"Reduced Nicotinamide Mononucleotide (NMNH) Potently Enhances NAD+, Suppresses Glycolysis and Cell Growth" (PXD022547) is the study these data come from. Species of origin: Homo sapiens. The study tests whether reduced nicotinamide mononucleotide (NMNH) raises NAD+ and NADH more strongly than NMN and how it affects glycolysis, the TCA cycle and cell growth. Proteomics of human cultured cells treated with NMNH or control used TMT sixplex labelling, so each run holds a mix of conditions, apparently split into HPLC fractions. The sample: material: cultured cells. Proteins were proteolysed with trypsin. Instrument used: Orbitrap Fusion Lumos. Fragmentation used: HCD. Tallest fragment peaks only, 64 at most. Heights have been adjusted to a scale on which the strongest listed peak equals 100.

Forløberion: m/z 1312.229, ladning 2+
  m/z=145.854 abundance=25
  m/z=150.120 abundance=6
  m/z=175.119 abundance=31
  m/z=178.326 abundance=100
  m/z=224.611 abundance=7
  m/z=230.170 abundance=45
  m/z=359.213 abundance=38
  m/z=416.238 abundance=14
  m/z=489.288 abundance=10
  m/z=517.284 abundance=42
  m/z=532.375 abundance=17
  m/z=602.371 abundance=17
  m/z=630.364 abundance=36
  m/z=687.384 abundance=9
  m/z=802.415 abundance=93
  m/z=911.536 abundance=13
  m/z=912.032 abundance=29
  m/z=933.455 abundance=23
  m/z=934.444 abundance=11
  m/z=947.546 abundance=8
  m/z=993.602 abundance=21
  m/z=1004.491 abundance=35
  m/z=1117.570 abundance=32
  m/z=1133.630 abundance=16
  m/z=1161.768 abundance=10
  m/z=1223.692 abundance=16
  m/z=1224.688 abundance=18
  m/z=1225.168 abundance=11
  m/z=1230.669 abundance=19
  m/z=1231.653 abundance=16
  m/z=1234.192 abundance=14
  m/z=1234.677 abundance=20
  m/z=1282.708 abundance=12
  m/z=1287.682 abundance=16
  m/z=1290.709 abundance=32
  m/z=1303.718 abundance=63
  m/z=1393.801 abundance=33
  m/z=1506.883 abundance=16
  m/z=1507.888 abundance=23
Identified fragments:
| m/z | ion |
|---|---|
| 175.119 | y1 |
| 532.375 | y2 |
| 993.602 | y6 |
| 1223.692 | y8 |
| 1393.801 | y10 |
| 1506.883 | y11 |
| 911.536 | y14++ |
| 359.213 | b1 |
| 416.238 | b2 |
| 517.284 | b3 |
| 630.364 | b4 |
| 687.384 | b5 |
| 802.415 | b6 |
| 933.455 | b7 |
| 1004.491 | b8 |
| 1117.570 | b9 |
| 1230.669 | b10 |
| 1287.682 | b11 |
| 1225.168 | b19++ |
| 489.288 | a3 |
| 602.371 | a4 |
| 1303.718 | precursor-NH3++ |
| 230.170 | whole tag |
| 1224.688 | y8 isotope |
| 1507.888 | y11 isotope |
Proposed peptide: (tmt)-EGTIGDMAILGITESFQVK(tmt)R
P(correct): 0.99
Explained intensity: 69%
Bond coverage: 15 of 19
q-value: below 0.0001
Species: Homo sapiens